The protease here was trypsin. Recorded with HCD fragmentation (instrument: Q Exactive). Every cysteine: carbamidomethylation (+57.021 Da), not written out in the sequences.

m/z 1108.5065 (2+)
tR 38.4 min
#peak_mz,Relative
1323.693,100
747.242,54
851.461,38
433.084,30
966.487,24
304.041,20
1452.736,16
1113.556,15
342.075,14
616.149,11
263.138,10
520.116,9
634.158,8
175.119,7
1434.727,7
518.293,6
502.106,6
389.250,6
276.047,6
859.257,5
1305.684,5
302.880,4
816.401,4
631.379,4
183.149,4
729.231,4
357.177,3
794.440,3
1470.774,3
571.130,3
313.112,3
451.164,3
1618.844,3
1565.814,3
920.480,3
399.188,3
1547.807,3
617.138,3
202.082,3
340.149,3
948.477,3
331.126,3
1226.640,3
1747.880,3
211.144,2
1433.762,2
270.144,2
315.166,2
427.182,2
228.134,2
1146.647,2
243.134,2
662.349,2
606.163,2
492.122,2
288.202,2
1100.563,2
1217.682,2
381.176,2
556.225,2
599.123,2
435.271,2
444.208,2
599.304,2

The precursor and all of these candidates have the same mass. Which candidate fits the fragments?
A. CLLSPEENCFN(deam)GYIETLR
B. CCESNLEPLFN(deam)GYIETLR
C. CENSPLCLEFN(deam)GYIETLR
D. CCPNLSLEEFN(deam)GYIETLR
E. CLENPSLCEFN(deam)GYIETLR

Option: B; peptide: CCESNLEPLFN(deam)GYIETLR. b and y ions that find a matching peak: 9 for A, 15 for B, 9 for C, 10 for D and 9 for E.

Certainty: 99%
Assigned peaks: [(1323.69, "y11"), (747.24, "b6-NH3"), (851.46, "y7"), (966.49, "y8"), (1452.74, "y12"), (1113.56, "y9"), (634.16, "b5-NH3"), (175.12, "y1"), (1434.73, "y12-H2O"), (518.29, "y4"), (389.25, "y3"), (1305.68, "y11-H2O"), (631.38, "y5"), (183.15, "int PL-CO"), (357.18, "int NLE"), (794.44, "y6"), (313.11, "int ESN-H2O"), (1565.81, "y13"), (1547.81, "y13-H2O"), (202.08, "int SN"), (948.48, "y16 2+"), (331.13, "int ESN"), (1226.64, "y10"), (211.14, "int PL"), (315.17, "int SNL"), (228.13, "int NL"), (243.13, "int LE"), (662.35, "y11 2+"), (288.20, "y2"), (444.21, "int ESNL")]